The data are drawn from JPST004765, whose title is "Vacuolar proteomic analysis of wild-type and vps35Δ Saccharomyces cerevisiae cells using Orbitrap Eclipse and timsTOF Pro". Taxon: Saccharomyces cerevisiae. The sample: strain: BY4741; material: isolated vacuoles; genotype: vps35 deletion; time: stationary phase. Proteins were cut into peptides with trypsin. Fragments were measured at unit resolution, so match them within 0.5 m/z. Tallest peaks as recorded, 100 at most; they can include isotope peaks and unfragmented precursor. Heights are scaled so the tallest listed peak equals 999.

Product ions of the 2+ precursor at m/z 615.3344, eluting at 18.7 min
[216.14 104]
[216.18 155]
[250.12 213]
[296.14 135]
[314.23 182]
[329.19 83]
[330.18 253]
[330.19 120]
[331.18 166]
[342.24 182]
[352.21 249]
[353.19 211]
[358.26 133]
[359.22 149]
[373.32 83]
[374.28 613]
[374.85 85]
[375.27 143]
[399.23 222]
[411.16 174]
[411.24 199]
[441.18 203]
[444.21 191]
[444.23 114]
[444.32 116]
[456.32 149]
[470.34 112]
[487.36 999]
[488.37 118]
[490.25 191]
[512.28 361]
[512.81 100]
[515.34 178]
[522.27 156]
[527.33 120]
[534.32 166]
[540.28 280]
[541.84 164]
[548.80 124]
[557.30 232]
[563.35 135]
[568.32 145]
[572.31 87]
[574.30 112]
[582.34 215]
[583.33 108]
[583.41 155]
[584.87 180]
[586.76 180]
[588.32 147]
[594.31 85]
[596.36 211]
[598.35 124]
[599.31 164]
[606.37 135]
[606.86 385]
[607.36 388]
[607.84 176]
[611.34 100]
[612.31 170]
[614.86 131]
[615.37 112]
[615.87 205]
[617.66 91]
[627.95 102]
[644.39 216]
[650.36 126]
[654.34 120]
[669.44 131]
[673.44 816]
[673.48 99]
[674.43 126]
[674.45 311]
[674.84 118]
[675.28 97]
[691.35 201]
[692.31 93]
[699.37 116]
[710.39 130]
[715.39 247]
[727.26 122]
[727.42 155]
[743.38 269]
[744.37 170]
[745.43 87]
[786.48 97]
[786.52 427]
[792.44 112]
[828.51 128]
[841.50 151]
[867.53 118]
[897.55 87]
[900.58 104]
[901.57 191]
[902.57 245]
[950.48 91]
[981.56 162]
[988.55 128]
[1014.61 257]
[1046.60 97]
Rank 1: NTNNLWINLK [very strong, 99%]
Mods: none
Formula: C55H88N16O16
Theoretical neutral mass: 1228.6564 Da
Error: -1.8 ppm
Share of listed intensity explained: 27%
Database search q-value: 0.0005
Protein: UTP--glucose-1-phosphate uridylyltransferase (UGP1, P32861)
Neutral mass: 1228.654 Da
Order not shown by the fragments: N1-T2, N8-K10
Marked peaks: 216.18 b2, 330.18 b3, 374.28 y3, 444.21 b4, 470.34 y4-NH3, 487.36 y4, 488.37 y4 iso1, 540.28 b5-NH3, 557.30 b5, 606.37 p-H2O++, 673.44 y5, 743.38 b6, 786.52 y6, 900.58 y7, 1014.61 y8